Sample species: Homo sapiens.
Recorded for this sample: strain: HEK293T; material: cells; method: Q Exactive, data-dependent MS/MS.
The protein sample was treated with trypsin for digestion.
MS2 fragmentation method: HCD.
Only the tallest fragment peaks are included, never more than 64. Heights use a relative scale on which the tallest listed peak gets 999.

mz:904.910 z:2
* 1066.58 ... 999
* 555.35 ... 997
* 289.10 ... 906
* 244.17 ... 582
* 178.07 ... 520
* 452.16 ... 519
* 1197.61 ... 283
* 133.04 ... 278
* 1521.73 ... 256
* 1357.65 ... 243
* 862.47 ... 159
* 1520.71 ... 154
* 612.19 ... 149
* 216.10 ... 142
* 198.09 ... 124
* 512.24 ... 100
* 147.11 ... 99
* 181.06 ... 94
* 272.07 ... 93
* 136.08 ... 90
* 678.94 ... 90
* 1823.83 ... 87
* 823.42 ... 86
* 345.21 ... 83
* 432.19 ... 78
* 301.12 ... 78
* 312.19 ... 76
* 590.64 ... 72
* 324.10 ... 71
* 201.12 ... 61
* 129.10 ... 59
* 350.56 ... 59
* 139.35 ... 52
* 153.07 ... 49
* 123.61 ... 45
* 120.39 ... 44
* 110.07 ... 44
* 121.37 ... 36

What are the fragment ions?
147.11 y1; 244.17 y2; 345.21 y3; 555.35 y5; 1066.58 y10; 1197.61 y11; 1357.65 y12; 1520.71 y13; 289.10 b2; 452.16 b3; 612.19 b4; 129.10 y1-H2O; 272.07 b2-NH3; 133.04 a1; 312.19 int PLT; 324.10 int YC[Carbamidomethyl]; 512.24 int PEEGV; 136.08 imm. Y

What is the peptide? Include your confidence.
C[Carbamidomethyl]QYC[Carbamidomethyl]MPEEGVPLTPK [99%]

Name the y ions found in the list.
y1, y2, y3, y5, y10, y11, y12 and y13.

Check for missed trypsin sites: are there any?
No site was missed.